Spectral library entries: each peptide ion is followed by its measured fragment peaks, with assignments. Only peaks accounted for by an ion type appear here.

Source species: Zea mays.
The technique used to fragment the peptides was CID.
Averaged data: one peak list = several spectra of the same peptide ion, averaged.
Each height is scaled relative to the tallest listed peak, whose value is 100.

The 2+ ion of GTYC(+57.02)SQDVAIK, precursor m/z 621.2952
1095.477 = 4% <b10>
1084.514 = 8% <y9 isotope>
1083.495 = 7% <y9>
920.433 = 72% <y8>
760.410 = 100% <y7>
743.371 = 4% <y7-NH3>
742.411 = 4% <y7-H2O>
673.383 = 21% <y6>
612.793 = 4% <p-H2O++ isotope>
612.281 = 17% <p-H2O++>
545.320 = 8% <y5>
542.254 = 44% <y9++>
527.307 = 4% <y5-H2O>
430.193 = 5% <int(SQDV)>
331.229 = 10% <y3>
325.108 = 4% <int(YC(+57.02)) isotope>
324.099 = 11% <int(YC(+57.02))>
304.123 = 4% <b3-H2O>
260.194 = 3% <y2>
Estimated confidence: confident

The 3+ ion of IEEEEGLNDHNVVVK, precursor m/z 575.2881
1223.632 = 22% <y11>
1206.618 = 12% <y11-NH3>
1094.597 = 35% <y10>
924.472 = 39% <y8>
810.434 = 11% <y7>
805.889 = 100% <y14++>
796.871 = 36% <y14-H2O++>
789.397 = 10% <b14++>
741.367 = 86% <y13++>
732.864 = 47% <y13-NH3++>
732.349 = 34% <y13-H2O++>
695.410 = 23% <y6>
558.369 = 23% <y5>
215.137 = 49% <a2>
Estimated confidence: confident

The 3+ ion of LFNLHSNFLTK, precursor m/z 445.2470
973.479 = 32% <b8>
846.437 = 100% <y7>
709.379 = 89% <y6>
622.348 = 19% <y5>
610.818 = 94% <y10++>
602.311 = 26% <y10-NH3++>
537.779 = 57% <y9++ isotope>
537.282 = 51% <y9++>
528.772 = 34% <y9-NH3++>
486.201 = 22% <int(HSNF)>
480.259 = 35% <y8++>
423.720 = 42% <y7++>
365.187 = 16% <int(NLH)>
361.241 = 33% <y3>
248.159 = 22% <y2>
233.163 = 27% <a2>
Estimated confidence: confident

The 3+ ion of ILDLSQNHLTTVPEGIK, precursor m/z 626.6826
957.546 = 4% <y9>
882.965 = 41% <y16++>
844.466 = 11% <y8>
826.424 = 100% <y15++>
817.916 = 8% <y15-NH3++>
768.913 = 18% <y14++>
712.371 = 25% <y13++>
668.854 = 7% <y12++>
604.827 = 6% <y11++>
543.306 = 20% <y5>
342.197 = 10% <b3>
227.172 = 7% <b2>
Estimated confidence: confident